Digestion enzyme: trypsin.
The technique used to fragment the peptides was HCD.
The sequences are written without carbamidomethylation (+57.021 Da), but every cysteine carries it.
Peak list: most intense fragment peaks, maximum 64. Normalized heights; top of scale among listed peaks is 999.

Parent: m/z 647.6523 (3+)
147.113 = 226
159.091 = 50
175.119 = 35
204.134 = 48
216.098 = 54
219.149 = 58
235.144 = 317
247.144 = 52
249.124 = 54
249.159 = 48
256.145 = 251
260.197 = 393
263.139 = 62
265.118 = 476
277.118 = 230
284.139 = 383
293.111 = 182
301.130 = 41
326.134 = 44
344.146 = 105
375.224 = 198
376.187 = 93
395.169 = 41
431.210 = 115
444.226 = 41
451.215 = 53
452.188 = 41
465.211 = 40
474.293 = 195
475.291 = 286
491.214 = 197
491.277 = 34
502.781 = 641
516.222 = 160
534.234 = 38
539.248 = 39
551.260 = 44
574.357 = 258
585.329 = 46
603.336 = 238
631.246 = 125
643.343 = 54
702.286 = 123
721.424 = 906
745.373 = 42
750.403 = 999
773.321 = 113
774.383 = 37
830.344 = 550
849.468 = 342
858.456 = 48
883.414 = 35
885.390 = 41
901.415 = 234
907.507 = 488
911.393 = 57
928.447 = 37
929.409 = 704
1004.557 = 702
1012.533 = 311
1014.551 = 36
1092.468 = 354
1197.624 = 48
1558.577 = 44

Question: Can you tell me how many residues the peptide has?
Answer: 17 residues long.

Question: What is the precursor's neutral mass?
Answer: That works out to 1939.935 Da: (m/z − 1.00728) × 3.

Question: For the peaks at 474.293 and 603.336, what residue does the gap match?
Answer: Peak-to-peak difference 129.043; matches glutamate (E), residue mass 129.043.

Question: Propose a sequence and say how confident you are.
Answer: NTYHN(+0.98)AAGVYVFEVDLK 98%

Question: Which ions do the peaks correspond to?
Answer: 147.113 y1, 260.197 y2, 375.224 y3, 474.293 y4, 603.336 y5, 750.403 y6, 849.468 y7, 1012.533 y8, 216.098 b2, 516.222 b4, 631.246 b5, 702.286 b6, 773.321 b7, 830.344 b8, 929.409 b9, 465.211 b9^2, 1092.468 b10, 585.329 y5-18, 911.393 b9-18, 901.415 a9, 219.149 int VF-28, 235.144 int VY-28, 247.144 int VF, 249.124 int FE-28, 263.139 int VY, 265.118 int TY, 277.118 int FE, 301.130 int YH, 326.134 int EVD-18, 344.146 int EVD, 376.187 int VFE, 395.169 int HN(+0.98)AA, 491.214 int FEVD, 539.248 int YVFE

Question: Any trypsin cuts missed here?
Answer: There are none.

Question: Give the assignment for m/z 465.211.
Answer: m/z 465.211 is due to b9^2, that is, the first 9 residues (NTYHNAAGV), charge 2+.